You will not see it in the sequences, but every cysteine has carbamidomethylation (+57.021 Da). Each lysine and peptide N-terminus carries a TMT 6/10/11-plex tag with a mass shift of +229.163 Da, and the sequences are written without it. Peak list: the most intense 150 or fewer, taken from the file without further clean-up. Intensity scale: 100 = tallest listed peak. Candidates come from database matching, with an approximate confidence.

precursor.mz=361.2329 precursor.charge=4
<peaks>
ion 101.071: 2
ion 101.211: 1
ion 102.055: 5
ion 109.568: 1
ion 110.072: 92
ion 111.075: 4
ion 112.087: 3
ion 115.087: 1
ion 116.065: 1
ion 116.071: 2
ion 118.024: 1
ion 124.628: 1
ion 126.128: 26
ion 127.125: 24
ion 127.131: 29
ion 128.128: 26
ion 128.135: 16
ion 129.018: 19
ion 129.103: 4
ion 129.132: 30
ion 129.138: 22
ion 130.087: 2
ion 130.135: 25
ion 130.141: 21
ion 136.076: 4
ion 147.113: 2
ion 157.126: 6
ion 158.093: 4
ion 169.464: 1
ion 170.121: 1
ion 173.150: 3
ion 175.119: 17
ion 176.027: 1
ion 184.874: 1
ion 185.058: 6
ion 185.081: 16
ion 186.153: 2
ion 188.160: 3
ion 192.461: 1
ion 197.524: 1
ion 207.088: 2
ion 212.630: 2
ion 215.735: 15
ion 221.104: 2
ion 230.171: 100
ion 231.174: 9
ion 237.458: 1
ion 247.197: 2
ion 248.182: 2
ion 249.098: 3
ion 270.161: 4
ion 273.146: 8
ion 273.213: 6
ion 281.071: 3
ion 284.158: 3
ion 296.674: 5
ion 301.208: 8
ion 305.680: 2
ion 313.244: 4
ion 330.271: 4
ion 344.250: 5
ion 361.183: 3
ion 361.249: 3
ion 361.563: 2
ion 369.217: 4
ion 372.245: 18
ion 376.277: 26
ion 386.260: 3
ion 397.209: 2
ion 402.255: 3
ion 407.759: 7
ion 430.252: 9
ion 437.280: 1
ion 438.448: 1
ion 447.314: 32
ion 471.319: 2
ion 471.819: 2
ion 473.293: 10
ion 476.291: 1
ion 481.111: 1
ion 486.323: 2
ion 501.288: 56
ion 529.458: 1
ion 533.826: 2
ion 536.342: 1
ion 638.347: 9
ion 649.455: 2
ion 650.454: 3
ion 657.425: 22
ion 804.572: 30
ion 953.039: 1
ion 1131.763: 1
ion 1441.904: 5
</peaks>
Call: AAEHKAK 0.99
Calculated monoisotopic mass: 1440.9021 Da
Error: +0.2 ppm
Explained intensity: 72%
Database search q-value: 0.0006
Source protein: Surfeit locus protein 6 (SURF6, O75683)
Location: 62-68
Species: Homo sapiens
Stretches of unproven order: none
Ions assigned: cleaved tag at 230.171, Imm-H at 110.072, b3 at 501.288, y2 at 447.314, y3 at 804.572, reporter at 129.132, reporter at 127.131, reporter at 126.128, reporter at 128.128, y1 at 376.277, reporter at 130.135, reporter at 127.125, reporter at 129.138, reporter at 130.141, b2 at 372.245, reporter at 128.135, a3 at 473.293, b4 at 638.347, cleaved tag 13C at 231.174, b1 at 301.208, a1 at 273.213, precursor at 1441.904, Imm-E at 102.055, a2 at 344.250, Imm-H 13C at 111.075, y4++ 13C at 471.819, y4++ at 471.319, b6++ at 533.826

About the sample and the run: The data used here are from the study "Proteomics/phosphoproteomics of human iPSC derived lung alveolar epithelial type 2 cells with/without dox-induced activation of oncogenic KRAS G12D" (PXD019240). The sample was prepared from Homo sapiens. Enzyme: trypsin. The mass spectrometer was Q Exactive HF-X. The peak lists were processed by MaxQuant, which moves fragments of known charge to their 1+ m/z.